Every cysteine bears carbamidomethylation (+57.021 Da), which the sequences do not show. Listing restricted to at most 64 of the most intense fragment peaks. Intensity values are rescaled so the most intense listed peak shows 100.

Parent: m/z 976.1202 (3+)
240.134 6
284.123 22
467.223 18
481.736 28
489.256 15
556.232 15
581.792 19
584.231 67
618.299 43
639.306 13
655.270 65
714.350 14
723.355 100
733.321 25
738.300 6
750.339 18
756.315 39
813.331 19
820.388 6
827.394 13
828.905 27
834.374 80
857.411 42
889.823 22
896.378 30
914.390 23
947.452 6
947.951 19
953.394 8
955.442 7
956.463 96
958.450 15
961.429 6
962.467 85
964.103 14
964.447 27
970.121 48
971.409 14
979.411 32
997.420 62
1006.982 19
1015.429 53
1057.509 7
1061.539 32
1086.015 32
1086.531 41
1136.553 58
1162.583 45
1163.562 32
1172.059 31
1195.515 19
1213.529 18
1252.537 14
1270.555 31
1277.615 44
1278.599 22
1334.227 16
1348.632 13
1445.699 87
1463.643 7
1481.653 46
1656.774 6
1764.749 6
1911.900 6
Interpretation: [Acetyl]-TTSDHATGTTPTGPNPADTVKTDEQWR (confidence 99%)
Modified residues: acetylation on the N-terminus
Molecular formula: C122H188N36O48
Precursor mass error: +0.4 ppm
Matched intensity: 86%
Cleavages seen: 18 of 26
Neutral mass: 2925.339 Da
Residues whose order the peaks leave open: T1-H5, P11-T12, P14-N15, Q25-R27
Annotated peaks: PAD internal at 284.123, PTGPN internal at 467.223, y7(2+) at 481.736, y3 at 489.256, a5 at 556.232, y9(2+) at 581.792, b5 at 584.231, y4 at 618.299, y10(2+) at 639.306, b6 at 655.270, y12-H2O(2+) at 714.350, y12(2+) at 723.355, y5 at 733.321, b7-H2O at 738.300, b7 at 756.315, b8 at 813.331, y14-NH3(2+) at 820.388, y14(2+) at 828.905, y6 at 834.374, y15(2+) at 857.411, b9-H2O at 896.378, b9 at 914.390, y17-H2O(2+) at 947.452, y17-NH3(2+) at 947.951, y17(2+) at 956.463, y7 at 962.467, precursor-H2O(3+) at 970.121, b10-H2O at 997.420, y18(2+) at 1006.982, b10 at 1015.429, y19(2+) at 1057.509, y8 at 1061.539, y20(2+) at 1086.015, y21(2+) at 1136.553, y9 at 1162.583, y22-NH3(2+) at 1163.562, y22(2+) at 1172.059, b12-H2O at 1195.515, b12 at 1213.529, b13-H2O at 1252.537, b13 at 1270.555, y10 at 1277.615, y11 at 1348.632, y12 at 1445.699, b15-H2O at 1463.643, b15 at 1481.653, y14 at 1656.774, b18 at 1764.749, y17 at 1911.900

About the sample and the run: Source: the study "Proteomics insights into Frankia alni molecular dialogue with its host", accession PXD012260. Taxon: Frankia alni ACN14a. Sample details: strain: ACN14a. Proteins were cut into peptides with trypsin. Measurements were performed with Q Exactive as the instrument.